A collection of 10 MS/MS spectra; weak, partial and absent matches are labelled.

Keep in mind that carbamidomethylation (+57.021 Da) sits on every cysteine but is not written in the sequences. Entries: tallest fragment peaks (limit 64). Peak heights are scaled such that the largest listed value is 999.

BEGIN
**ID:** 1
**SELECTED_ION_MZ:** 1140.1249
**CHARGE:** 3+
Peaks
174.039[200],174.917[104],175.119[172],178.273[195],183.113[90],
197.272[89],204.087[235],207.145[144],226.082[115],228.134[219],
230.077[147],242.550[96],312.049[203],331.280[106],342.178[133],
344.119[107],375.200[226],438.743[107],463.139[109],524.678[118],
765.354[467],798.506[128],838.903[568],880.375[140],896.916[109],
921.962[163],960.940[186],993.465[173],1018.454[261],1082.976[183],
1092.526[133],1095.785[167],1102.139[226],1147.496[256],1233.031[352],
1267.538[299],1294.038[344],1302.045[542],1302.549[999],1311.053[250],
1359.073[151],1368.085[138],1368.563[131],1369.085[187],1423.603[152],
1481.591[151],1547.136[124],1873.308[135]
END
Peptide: INNDENSS(ph)GNEEDEDGNRQEVLDFQDAER [probable]; else INNDENS(ph)SGNEEDEDGNRQEVLDFQDAER [unlikely]
Precursor error: +0.8 ppm
Fragment matches under the best match:
  175.119 y1
  228.134 b2
  230.077 internal ND
  342.178 b3
  344.119 internal NND
  375.200 y3
  765.354 y6
  838.903 y14++
  880.375 y7
  960.940 y16++
  993.465 y8
  1018.454 y17++
  1082.976 y18++
  1092.526 y9
  1147.496 y19++
  1233.031 y21++
  1267.538 y22-H3PO4++
  1311.053 y23-H3PO4++
  1368.085 y24-H3PO4++
  1481.591 y25++
  1547.136 y27-H3PO4++

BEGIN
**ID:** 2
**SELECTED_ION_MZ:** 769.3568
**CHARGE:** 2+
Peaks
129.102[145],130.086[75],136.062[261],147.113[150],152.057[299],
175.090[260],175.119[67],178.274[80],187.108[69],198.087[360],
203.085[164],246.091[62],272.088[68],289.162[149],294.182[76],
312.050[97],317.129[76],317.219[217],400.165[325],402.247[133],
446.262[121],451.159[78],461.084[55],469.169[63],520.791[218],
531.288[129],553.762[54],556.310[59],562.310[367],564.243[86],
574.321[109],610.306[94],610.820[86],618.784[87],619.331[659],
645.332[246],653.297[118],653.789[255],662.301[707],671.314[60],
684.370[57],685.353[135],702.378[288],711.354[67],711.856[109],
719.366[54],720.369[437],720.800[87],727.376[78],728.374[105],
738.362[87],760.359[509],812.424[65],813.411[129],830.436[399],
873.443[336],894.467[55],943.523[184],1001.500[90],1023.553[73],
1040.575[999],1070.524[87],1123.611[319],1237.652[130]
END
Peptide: AMNT(ph)PLQQQEGLK [confident]
Precursor error: -1.1 ppm
Fragment matches:
  129.102 y1-H2O
  130.086 y1-NH3
  147.113 y1
  175.090 a2
  203.085 b2
  246.091 internal MN
  317.129 b3
  317.219 y3
  400.165 b4-H3PO4
  446.262 y4
  520.791 y9++
  556.310 y5-H2O
  562.310 y10-H3PO4++
  574.321 y5
  610.306 b6-H3PO4
  619.331 y11-H3PO4++
  684.370 y6-H2O
  685.353 y6-NH3
  702.378 y6
  720.369 precursor-H3PO4++
  738.362 b7-H3PO4
  760.359 precursor-H2O++
  812.424 y7-H2O
  813.411 y7-NH3
  830.436 y7
  943.523 y8
  1023.553 y9-NH3
  1040.575 y9
  1123.611 y10-H3PO4
  1237.652 y11-H3PO4

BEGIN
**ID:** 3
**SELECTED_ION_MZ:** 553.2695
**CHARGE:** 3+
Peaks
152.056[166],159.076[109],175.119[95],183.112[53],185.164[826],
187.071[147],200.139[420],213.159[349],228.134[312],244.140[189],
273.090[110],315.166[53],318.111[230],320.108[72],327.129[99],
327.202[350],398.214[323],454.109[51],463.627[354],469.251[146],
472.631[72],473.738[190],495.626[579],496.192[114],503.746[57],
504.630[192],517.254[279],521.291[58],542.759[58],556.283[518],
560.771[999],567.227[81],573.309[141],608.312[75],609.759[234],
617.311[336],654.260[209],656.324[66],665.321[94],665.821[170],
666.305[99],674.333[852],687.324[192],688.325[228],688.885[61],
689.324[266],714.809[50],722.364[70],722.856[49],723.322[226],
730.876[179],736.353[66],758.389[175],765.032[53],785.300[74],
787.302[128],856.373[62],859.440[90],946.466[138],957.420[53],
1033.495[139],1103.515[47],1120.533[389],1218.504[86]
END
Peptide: VLNISSSTGQNSKS(ph)R [likely]; else VLNISSSTGQNS(ph)KSR [unlikely]
Fragment matches under the best match:
  159.076 internal TG
  175.119 y1
  185.164 a2
  200.139 internal LN-CO
  213.159 b2
  228.134 internal LN
  244.140 y2-H3PO4
  315.166 internal NIS
  327.202 b3
  473.738 y9-H3PO4++
  517.254 y10-H3PO4++
  560.771 y11-H3PO4++
  573.309 y5-H3PO4
  609.759 y11++
  617.311 y12-H3PO4++
  654.260 y5-NH3
  666.305 y12++
  674.333 y13-H3PO4++
  714.809 y13-NH3++
  723.322 y13++
  730.876 y14-H3PO4++
  758.389 y7-H3PO4
  856.373 y7
  859.440 b9
  946.466 y9-H3PO4
  957.420 y8
  1033.495 y10-H3PO4
  1120.533 y11-H3PO4
  1218.504 y11

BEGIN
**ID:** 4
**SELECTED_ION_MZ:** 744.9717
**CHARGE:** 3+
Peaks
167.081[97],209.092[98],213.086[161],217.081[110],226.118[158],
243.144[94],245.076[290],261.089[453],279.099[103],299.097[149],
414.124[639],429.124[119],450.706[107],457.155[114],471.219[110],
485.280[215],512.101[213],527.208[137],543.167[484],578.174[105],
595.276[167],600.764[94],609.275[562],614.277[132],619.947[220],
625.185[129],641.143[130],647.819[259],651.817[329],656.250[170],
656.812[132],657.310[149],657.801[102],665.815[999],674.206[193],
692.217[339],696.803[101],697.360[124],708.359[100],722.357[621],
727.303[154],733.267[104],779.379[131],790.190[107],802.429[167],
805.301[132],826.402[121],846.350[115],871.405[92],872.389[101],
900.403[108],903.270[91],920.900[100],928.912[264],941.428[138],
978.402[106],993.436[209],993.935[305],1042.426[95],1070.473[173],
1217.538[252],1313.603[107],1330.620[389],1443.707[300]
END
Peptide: NKKNPDEDEFLINS(ph)DDEM [confident]
Precursor error: +0.1 ppm
Fragment matches:
  213.086 internal PD
  217.081 internal DE-CO
  226.118 b2-NH3
  243.144 b2
  245.076 internal DE
  261.089 y2-H2O
  279.099 y2
  457.155 internal PDED
  471.219 b8++
  485.280 b4
  512.101 internal NS(ph)DD
  578.174 y5-H3PO4
  600.764 b10-NH3++
  609.275 b10++
  656.812 b11-H2O++
  657.310 b11-H2O++ iso1
  657.801 b11-H2O++ iso2
  665.815 b11++
  692.217 y6-H3PO4
  697.360 b6
  722.357 b12++
  733.267 internal PDEDEF
  779.379 b13++
  790.190 y6
  805.301 y7-H3PO4
  826.402 b7
  871.405 b15-H3PO4++
  903.270 y7
  928.912 b16-H3PO4++
  941.428 b8
  993.436 b17-H3PO4++
  993.935 b17-H3PO4++ iso1
  1042.426 b17++
  1070.473 b9
  1217.538 b10
  1313.603 b11-NH3
  1330.620 b11
  1443.707 b12

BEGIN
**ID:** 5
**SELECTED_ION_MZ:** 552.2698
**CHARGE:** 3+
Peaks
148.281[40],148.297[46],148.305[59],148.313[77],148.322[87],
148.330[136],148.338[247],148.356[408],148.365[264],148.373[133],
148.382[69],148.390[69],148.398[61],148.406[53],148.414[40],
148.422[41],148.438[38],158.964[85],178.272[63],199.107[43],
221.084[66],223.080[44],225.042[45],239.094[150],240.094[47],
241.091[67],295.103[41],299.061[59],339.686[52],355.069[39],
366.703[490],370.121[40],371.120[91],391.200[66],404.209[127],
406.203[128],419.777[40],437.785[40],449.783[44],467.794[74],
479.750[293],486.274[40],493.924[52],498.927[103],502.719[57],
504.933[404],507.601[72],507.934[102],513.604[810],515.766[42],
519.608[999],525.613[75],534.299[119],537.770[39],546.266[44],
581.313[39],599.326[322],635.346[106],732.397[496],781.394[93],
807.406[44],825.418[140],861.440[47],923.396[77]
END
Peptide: no confident match

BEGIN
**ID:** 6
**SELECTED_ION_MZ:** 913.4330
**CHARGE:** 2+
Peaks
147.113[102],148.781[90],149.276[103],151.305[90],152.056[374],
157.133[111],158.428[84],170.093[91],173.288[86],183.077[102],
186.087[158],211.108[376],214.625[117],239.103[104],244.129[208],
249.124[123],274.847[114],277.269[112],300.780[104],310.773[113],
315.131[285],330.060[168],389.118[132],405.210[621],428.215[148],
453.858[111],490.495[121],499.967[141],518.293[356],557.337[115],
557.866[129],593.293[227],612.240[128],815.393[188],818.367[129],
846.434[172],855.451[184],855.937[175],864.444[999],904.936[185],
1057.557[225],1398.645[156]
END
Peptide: unidentified

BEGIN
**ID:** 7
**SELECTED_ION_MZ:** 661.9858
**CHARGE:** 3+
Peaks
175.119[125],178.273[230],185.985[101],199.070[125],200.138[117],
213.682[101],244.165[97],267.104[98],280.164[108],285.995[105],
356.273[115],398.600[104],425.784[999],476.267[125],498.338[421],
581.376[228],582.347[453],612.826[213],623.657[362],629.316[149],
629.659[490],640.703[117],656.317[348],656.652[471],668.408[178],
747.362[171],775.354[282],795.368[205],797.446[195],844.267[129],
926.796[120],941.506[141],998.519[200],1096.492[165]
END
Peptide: no confident match

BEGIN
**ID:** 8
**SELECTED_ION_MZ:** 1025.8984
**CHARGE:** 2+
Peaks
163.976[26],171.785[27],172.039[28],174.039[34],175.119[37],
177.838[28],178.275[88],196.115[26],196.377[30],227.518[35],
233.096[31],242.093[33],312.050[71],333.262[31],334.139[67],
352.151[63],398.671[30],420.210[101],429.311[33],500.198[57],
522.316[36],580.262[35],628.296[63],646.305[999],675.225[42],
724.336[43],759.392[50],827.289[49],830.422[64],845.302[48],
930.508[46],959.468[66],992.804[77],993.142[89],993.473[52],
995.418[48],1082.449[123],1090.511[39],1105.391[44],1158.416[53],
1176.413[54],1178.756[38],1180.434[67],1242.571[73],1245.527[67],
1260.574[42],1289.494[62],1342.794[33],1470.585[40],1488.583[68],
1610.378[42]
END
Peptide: no peptide assigned

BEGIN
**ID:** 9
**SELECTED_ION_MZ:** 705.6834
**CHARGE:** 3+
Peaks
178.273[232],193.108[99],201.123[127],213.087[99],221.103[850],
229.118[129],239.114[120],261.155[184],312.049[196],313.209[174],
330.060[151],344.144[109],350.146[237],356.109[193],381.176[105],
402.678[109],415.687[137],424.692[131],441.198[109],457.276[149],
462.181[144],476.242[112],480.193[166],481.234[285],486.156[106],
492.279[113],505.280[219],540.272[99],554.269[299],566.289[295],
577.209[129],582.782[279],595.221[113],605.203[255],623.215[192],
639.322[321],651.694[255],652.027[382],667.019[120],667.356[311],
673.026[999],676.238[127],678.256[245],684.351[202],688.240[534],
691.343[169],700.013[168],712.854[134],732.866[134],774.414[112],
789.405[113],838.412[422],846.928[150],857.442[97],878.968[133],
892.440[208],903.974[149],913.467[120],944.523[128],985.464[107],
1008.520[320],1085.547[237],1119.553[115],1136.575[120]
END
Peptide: no peptide assigned

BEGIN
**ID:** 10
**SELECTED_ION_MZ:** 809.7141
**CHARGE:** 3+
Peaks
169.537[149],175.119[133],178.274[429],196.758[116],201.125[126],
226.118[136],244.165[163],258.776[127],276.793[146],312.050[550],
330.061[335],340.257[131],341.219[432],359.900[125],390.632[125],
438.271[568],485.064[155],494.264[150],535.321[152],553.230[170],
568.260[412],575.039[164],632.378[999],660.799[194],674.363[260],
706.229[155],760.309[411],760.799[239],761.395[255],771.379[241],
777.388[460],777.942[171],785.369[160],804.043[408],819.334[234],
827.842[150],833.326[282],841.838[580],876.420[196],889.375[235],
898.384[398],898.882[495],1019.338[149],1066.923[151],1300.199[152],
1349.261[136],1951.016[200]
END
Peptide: none found

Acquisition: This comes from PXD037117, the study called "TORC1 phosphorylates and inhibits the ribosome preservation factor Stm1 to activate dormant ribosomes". The study covers Saccharomyces cerevisiae and Homo sapiens. The mass spectrometer was Orbitrap Fusion Lumos.